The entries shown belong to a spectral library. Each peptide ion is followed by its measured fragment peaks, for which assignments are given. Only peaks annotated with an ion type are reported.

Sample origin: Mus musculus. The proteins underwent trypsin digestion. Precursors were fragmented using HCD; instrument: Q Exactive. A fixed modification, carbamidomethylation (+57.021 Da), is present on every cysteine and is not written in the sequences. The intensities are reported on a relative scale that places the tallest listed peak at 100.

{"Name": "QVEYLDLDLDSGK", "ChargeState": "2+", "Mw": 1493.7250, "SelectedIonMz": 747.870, "masses": [129.102, 130.086, 136.076, 147.113, 200.139, 204.134, 211.107, 228.135, 291.166, 339.165, 340.150, 357.179, 406.195, 502.223, 519.276, 634.301, 738.863, 862.421, 975.492, 1138.557, 1267.595], "heights": [21, 22, 100, 39, 67, 12, 13, 22, 48, 15, 22, 15, 16, 13, 50, 17, 79, 77, 78, 34, 54], "assignment": ["y1-H2O+", "y1-NH3+", "immonium Y", "y1+", "a2+", "y2+", "b2-NH3+", "b2+", "y3+", "b3-H2O+", "b3-NH3+", "b3+", "y4+", "b4-H2O+", "y5+", "y6+", "parent-H2O++", "y8+", "y9+", "y10+", "y11+"]}
P(correct): 0.99

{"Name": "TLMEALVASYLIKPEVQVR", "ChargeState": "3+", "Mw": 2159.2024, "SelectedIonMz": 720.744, "masses": [159.076, 187.144, 215.139, 261.091, 314.170, 332.127, 666.390, 701.910, 727.410, 751.445, 843.500, 855.505, 908.016, 968.593, 973.549, 1081.678, 1331.780], "heights": [7, 100, 51, 12, 9, 16, 13, 34, 79, 14, 33, 50, 18, 15, 12, 18, 13], "assignment": ["internal AS", "a2+", "b2+", "internal ME", "internal EAL", "internal MEA", "y11++", "y12++", "y6+", "y13++", "y15++", "y7+", "y16++", "y8+", "y17++", "y9+", "y11+"]}
P(correct): 0.99

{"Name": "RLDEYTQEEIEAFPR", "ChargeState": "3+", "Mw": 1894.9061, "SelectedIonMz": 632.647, "masses": [136.076, 258.109, 272.173, 419.239, 490.280, 619.315, 732.402, 778.368, 861.441, 906.443, 1136.522, 1164.514], "heights": [54, 13, 59, 22, 69, 100, 27, 20, 24, 29, 19, 63], "assignment": ["immonium Y", "internal QE", "y2+", "y3+", "y4+", "y5+", "y6+", "b6+", "y7+", "b7+", "a9+", "b9+"]}
P(correct): 0.99